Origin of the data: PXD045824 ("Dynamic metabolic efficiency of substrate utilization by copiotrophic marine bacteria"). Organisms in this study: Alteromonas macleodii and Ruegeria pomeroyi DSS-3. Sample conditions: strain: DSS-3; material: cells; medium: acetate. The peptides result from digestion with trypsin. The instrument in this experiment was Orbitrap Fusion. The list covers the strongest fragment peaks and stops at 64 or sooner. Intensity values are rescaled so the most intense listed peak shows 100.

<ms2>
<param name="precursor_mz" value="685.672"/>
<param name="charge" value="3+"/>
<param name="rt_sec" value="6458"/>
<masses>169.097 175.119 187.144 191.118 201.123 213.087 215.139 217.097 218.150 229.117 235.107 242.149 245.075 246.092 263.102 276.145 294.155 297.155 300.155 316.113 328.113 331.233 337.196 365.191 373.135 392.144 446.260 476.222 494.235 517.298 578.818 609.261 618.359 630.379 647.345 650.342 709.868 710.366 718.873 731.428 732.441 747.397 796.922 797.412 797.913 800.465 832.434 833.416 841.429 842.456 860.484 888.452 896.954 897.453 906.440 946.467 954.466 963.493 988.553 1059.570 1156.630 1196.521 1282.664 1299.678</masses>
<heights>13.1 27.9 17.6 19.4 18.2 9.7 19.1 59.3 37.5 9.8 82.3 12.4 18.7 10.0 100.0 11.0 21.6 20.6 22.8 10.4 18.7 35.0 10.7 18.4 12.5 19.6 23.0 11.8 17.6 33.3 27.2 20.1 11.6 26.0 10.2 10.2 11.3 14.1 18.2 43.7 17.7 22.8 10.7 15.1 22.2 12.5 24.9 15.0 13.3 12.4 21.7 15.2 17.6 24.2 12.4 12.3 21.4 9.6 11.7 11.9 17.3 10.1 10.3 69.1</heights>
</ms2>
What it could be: {"FDEAGVHPDDLQTLADLAK": "very high, 99%"}
PTMs: none | Formula: C90H139N23O32 | Explained intensity: 63% | Backbone bonds with an ion: 13 of 18 | Source protein: Phenylacetate-coenzyme A ligase (paaF, Q5LVG0) | Taxon: Ruegeria pomeroyi
Annotated peaks: 187.144 int. TL-CO | 201.123 y2-NH3+ | 213.087 int. PD | 215.139 int. TL | 218.150 y2+ | 229.117 int. DL | 235.107 a2+ | 242.149 int. LQ | 245.075 int. DE | 263.102 b2+ | 294.155 int. GVH | 300.155 int. LAD | 316.113 int. DEA | 328.113 int. PDD | 331.233 y3+ | 365.191 int. AGVH | 373.135 int. DEAG | 392.144 b3+ | 446.260 y4+ | 517.298 y5+ | 630.379 y6+ | 650.342 y12++ | 709.868 y13-H2O++ | 710.366 y13-H2O++ M+1 | 718.873 y13++ | 731.428 y7+ | 796.922 y15++ | 832.434 y16++ | 842.456 y8-NH3+ | 896.954 y17++ | 897.453 y17++ M+1 | 954.466 y18++ | 1196.521 b11+ | 1299.678 y12+